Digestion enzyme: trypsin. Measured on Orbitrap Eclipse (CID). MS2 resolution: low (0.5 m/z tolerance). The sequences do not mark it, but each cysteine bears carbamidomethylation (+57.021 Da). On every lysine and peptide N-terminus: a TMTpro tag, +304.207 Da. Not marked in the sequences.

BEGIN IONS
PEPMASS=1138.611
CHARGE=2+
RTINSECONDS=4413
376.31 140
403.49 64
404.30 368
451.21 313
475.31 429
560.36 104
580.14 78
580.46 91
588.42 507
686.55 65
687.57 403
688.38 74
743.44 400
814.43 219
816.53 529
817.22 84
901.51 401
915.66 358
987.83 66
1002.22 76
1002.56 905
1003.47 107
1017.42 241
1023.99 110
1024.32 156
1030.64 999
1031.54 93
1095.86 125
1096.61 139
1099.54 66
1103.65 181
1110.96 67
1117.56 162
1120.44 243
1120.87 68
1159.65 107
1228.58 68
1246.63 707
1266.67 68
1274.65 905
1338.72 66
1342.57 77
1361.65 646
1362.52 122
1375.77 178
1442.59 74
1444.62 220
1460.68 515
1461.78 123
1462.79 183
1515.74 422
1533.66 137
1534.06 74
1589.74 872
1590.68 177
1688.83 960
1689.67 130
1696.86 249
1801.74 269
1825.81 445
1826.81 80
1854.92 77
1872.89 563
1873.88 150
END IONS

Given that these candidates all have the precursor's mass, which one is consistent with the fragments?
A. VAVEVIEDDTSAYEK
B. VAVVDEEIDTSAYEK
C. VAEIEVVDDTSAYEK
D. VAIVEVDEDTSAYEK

D, that is, VAIVEVDEDTSAYEK. Per candidate, the matched b and y ions number 20 for A, 18 for B, 18 for C and 28 for D.

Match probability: 99%
Assignments:
m/z 1030.64: b7
m/z 1688.83: y12
m/z 1274.65: b9
m/z 1002.56: y6
m/z 1589.74: y11
m/z 1246.63: y8
m/z 1361.65: y9
m/z 1872.89: y14
m/z 816.53: b5
m/z 1460.68: y10
m/z 588.42: b3
m/z 1825.81: b14
m/z 475.31: b2
m/z 1515.74: b12-H2O
m/z 687.57: b4
m/z 901.51: y5
m/z 743.44: y3
m/z 404.30: b1
m/z 915.66: b6
m/z 451.21: y1
m/z 1801.74: y13
m/z 1696.86: b13
m/z 814.43: y4
m/z 1462.79: b11
m/z 1375.77: b10
m/z 1590.68: y11 isotope
m/z 1117.56: y7
m/z 1873.88: y14 isotope
m/z 376.31: a1
m/z 1533.66: b12
m/z 1689.67: y12 isotope
m/z 1461.78: y10 isotope
m/z 1362.52: y9 isotope
m/z 1003.47: y6 isotope
m/z 1159.65: b8
m/z 560.36: a3
m/z 1031.54: b7 isotope
m/z 580.46: y2
m/z 1826.81: b14 isotope
m/z 1854.92: y14-H2O
m/z 688.38: b4 isotope
m/z 1442.59: y10-H2O
m/z 1228.58: y8-H2O
m/z 1099.54: y7-H2O